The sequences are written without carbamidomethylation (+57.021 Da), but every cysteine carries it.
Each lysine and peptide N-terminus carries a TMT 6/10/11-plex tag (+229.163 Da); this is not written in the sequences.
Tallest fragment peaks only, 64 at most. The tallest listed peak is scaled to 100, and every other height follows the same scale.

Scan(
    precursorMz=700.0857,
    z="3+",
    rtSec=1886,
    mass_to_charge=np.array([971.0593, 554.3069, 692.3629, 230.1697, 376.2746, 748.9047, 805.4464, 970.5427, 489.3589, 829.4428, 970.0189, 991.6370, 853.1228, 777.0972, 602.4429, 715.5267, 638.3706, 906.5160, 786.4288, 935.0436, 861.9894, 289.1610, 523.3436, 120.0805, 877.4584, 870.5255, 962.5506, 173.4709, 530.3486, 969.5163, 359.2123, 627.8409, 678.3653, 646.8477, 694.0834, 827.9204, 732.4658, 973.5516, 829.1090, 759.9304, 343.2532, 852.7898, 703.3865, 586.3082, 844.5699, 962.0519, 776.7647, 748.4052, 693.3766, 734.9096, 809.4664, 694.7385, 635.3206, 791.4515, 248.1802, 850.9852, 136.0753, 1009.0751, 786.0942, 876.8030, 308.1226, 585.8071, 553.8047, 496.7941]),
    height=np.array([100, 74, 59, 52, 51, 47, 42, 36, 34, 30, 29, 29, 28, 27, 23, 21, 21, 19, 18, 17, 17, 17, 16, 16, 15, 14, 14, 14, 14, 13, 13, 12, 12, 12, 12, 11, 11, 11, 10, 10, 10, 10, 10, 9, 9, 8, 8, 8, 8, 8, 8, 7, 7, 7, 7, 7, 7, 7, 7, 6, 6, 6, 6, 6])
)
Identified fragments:
376.2746 y1
489.3589 y2
602.4429 y3
715.5267 y4
844.5699 y5
991.6370 y6
732.4658 y8++
870.5255 y10++
359.2123 b1
635.3206 b3
496.7941 b4++
554.3069 b5++
627.8409 b6++
692.3629 b7++
748.9047 b8++
805.4464 b9++
861.9894 b10++
694.0834 precursor-H2O+++
120.0805 F immonium
230.1697 cleaved tag
Best match: EFEKDFELIIK
Estimated confidence: 0.99
PTMs: only the fixed ones; Molecular formula: C91[13C]12H163N16[15N]3O26; Calculated monoisotopic mass: 2097.2330 Da; Mass error: +1.1 ppm; Matched intensity: 46%; Bonds covered: 9 of 10; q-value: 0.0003; Source protein: Uncharacterized protein (CTHT_0000880, G0RYX1); Residues: 542-552; Protein's organism: Chaetomium thermophilum; Neutral mass: 2097.235 Da

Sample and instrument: The sample under study is from Thermochaetoides thermophila. Sample details: strain: CGMCC 3.17990; material: mycelium; medium: CCM medium; time: 3 days growth; temperature: 30, 50 and 55 °C mixed in one TMT set; fraction: 1. Enzyme: trypsin. Instrument = Q Exactive Plus; fragmentation = HCD.